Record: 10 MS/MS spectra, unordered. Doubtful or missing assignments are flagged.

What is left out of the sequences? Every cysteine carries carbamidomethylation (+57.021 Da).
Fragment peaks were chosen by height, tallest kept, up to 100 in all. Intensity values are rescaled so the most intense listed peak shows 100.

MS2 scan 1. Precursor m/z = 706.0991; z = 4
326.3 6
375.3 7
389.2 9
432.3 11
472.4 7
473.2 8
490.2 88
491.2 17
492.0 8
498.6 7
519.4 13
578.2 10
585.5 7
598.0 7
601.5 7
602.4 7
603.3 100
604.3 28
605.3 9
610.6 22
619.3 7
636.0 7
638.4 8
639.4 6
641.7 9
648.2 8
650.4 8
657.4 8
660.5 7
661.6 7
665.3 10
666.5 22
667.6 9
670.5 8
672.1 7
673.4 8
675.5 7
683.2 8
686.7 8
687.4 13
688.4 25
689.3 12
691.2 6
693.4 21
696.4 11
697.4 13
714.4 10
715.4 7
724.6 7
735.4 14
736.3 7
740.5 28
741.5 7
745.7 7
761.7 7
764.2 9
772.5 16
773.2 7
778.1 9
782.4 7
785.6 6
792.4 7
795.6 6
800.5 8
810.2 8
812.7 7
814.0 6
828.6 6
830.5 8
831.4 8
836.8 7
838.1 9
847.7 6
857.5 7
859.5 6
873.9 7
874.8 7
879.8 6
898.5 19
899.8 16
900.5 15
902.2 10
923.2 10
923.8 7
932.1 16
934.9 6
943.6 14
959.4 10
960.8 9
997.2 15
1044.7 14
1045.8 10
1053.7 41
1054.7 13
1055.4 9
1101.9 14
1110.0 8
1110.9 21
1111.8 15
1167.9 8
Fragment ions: 375.3 -> y3 +EAR; 490.2 -> y4 +D; 603.3 -> y5 +L; 830.5 -> y7 +NL; 959.4 -> y8 +E; 900.5 -> y15++; 932.1 -> b18++; 1053.7 -> b20++ +EN; 1110.0 -> b21++ +L; 604.3 -> y5 isotope
Top candidate: GGAGTFGFTILQETTHLMENLLDEAR (fairly high, 95%)

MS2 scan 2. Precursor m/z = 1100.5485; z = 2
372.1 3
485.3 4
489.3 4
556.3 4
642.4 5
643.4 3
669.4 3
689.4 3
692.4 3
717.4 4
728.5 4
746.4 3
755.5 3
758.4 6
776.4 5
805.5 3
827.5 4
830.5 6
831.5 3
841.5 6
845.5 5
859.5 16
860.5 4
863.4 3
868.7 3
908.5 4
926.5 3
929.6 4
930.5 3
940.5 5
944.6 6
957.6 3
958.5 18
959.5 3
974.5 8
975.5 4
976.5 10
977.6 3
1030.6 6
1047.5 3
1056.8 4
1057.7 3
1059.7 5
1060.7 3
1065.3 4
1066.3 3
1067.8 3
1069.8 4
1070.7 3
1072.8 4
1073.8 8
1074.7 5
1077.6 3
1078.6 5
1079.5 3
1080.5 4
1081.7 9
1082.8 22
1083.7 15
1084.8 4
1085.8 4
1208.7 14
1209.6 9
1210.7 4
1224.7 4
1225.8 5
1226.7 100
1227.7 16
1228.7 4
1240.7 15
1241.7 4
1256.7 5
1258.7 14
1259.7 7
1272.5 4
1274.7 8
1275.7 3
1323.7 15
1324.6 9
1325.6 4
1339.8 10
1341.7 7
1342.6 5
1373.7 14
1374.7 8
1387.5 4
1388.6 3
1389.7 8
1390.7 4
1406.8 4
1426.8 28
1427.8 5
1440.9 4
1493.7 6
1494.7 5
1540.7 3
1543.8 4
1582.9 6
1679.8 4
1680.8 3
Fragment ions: no assignments
Top candidate: no peptide assigned

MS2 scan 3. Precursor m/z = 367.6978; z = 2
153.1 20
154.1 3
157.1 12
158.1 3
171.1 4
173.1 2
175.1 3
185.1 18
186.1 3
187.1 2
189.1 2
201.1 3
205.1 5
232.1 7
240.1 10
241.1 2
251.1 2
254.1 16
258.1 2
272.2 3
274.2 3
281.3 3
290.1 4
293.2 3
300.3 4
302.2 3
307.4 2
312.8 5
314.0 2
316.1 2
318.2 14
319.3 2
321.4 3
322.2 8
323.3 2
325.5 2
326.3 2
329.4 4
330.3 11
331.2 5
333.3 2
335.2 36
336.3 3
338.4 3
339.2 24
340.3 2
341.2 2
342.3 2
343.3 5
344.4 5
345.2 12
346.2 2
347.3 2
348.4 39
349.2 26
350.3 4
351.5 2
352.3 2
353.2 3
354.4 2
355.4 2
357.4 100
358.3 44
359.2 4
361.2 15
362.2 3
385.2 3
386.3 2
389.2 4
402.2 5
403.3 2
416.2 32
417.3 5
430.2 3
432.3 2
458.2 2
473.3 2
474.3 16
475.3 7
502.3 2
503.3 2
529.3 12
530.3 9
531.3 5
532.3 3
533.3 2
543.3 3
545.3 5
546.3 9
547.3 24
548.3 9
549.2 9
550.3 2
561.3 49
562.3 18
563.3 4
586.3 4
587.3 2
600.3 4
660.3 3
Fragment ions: no assignments
Top candidate: unknown

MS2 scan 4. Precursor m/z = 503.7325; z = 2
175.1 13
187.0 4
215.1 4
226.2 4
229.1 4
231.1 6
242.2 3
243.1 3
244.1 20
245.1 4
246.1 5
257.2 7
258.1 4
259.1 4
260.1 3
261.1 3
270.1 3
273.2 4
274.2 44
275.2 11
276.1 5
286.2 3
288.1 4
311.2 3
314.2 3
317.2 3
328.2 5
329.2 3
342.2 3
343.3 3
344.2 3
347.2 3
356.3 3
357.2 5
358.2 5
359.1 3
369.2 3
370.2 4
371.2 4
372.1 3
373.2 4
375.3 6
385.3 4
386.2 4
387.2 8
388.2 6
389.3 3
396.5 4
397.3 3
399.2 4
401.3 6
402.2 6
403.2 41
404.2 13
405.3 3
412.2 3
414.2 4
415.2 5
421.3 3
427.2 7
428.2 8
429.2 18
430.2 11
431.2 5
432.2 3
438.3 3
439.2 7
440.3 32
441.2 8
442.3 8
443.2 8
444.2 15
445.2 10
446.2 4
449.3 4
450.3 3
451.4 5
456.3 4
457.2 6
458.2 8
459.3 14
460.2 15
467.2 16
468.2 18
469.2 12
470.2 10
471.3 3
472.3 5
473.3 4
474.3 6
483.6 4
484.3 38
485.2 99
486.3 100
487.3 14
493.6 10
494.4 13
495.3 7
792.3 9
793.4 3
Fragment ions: no assignments
Top candidate: not identified

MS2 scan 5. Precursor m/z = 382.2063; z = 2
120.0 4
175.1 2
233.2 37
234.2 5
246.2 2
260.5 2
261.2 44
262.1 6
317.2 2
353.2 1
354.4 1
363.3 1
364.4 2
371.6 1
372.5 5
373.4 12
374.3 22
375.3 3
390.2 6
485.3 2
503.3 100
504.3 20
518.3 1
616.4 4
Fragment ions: 175.1 -> y1 +R; 246.2 -> y2 +A; 317.2 -> y3 +A; 374.3 -> y4 +G; 503.3 -> y5 +E; 616.4 -> y6 +L; 261.2 -> b2 +FL; 390.2 -> b3 +E; 518.3 -> b5 +GA; 233.2 -> a2; 373.4 -> precursor-H2O++; 375.3 -> y4 isotope; 504.3 -> y5 isotope
Top candidate: FLEGAAR (high, 98%)

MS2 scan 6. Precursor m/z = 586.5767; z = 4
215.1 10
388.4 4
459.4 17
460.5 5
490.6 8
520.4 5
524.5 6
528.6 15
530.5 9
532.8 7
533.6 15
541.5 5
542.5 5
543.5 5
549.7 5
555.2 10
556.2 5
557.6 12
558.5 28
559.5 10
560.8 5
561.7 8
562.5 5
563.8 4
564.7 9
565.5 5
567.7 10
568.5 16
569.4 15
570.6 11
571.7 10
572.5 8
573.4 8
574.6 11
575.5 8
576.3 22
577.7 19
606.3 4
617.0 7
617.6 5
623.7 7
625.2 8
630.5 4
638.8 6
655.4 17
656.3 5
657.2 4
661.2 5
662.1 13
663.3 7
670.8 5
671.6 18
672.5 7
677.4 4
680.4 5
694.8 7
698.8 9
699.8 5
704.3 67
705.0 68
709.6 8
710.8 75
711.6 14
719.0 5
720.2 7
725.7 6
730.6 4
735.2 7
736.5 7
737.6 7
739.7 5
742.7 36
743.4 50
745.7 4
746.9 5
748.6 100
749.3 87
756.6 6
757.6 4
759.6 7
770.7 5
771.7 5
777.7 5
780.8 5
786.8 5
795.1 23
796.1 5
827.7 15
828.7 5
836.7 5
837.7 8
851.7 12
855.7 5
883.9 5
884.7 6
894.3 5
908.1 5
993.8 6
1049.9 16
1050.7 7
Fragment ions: no assignments
Top candidate: no confident match

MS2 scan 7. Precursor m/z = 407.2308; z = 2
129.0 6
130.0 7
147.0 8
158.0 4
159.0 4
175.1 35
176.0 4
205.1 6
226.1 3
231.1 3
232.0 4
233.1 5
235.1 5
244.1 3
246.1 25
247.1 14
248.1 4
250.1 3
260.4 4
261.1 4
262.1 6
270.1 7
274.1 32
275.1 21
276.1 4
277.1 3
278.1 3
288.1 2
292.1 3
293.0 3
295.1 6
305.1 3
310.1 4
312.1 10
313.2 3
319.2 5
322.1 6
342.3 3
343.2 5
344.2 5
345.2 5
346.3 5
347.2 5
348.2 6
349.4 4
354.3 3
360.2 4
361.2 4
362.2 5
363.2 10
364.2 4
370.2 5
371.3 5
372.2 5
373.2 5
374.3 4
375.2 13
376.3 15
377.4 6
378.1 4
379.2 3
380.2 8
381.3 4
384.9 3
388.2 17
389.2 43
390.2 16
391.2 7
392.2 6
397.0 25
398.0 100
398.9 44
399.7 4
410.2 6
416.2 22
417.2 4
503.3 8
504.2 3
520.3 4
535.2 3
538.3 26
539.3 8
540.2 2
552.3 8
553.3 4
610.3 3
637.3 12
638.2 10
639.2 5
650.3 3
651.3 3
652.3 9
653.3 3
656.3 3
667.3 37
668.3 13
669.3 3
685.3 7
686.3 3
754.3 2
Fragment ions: 147.0 -> y1 +K; 262.1 -> y2 +D; 319.2 -> y3 +G; 416.2 -> y4 +P; 270.1 -> b2 +RI; 552.3 -> b5 +QPG; 667.3 -> b6 +D; 130.0 -> y1-NH3; 244.1 -> y2-H2O; 380.2 -> b3-H2O; 535.2 -> b5-NH3; 370.2 -> a3; 398.0 -> precursor-H2O++; 417.2 -> y4 isotope; 553.3 -> b5 isotope; 668.3 -> b6 isotope
Top candidate: RIQPGDK (low, 55%)

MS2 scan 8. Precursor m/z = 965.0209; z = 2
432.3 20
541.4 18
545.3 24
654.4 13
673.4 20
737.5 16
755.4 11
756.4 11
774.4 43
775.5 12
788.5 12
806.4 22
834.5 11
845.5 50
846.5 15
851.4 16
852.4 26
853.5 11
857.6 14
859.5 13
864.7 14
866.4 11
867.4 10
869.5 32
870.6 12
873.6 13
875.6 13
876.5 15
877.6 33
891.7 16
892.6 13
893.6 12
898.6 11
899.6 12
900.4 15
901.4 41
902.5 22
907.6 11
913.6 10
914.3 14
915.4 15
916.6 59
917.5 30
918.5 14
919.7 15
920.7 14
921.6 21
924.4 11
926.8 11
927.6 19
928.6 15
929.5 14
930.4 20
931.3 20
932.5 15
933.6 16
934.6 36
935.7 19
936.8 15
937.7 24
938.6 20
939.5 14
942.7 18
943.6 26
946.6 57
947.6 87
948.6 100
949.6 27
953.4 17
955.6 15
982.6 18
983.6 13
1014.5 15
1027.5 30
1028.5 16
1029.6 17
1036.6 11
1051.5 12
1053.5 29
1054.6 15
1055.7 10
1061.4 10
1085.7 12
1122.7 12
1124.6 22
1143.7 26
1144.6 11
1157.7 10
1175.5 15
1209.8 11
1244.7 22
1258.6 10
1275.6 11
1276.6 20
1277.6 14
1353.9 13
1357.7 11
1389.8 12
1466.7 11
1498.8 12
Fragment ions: no assignments
Top candidate: no reliable match

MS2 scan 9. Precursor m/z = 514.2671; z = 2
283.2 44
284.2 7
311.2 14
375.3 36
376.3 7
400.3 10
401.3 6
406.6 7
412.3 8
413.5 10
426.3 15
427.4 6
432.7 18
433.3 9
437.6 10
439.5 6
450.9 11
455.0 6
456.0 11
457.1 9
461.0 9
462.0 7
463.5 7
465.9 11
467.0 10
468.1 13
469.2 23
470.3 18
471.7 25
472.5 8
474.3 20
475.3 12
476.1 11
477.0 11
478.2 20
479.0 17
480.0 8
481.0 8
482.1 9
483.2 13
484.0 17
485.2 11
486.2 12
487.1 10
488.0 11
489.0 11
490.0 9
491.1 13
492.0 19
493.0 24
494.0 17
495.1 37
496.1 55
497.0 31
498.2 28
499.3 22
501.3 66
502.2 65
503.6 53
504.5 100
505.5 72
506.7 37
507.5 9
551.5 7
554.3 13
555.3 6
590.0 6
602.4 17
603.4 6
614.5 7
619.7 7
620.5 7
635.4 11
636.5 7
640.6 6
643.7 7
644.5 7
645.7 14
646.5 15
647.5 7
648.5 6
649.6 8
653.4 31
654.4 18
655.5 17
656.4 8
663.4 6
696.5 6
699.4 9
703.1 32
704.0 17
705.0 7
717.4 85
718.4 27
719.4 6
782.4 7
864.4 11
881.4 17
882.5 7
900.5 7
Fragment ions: 375.3 -> y3 +PMK; 474.3 -> y4 +V; 602.4 -> y5 +K; 717.4 -> y6 +D; 311.2 -> b2 +YF; 426.3 -> b3 +D; 554.3 -> b4 +K; 653.4 -> b5 +V; 881.4 -> b7 +PM; 635.4 -> b5-H2O; 283.2 -> a2; 864.4 -> y7 or b7-NH3; 376.3 -> y3 isotope; 427.4 -> b3 isotope; 603.4 -> y5 isotope; 718.4 -> y6 isotope; 882.5 -> b7 isotope
Top candidate: YFDKVPMK (fairly high, 90%)

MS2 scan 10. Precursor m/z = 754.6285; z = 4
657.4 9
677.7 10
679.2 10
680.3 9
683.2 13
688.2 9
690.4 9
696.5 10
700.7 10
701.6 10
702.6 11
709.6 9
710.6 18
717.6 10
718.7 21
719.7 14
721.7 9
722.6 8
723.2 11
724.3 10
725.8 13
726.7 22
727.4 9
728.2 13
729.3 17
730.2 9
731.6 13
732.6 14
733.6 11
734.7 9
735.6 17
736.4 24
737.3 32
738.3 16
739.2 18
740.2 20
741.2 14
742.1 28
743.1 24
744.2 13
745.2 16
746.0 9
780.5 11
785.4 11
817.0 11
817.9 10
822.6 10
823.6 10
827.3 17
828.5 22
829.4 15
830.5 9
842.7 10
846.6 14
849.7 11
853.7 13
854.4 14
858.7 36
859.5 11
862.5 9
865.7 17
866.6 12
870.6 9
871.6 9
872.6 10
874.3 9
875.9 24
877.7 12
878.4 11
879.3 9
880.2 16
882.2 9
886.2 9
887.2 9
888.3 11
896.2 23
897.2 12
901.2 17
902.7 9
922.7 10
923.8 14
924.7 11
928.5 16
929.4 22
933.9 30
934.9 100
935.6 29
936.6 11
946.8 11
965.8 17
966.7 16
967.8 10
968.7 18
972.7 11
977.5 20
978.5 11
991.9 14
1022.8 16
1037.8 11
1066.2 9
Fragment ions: no assignments
Top candidate: unknown

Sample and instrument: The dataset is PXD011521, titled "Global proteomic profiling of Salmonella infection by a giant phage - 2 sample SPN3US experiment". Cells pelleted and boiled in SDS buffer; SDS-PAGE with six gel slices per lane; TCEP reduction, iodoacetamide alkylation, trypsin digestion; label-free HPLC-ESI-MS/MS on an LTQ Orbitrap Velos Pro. The digestion used trypsin. The peptides were measured on LTQ Orbitrap Velos. Fragment m/z values are accurate only to about 0.5.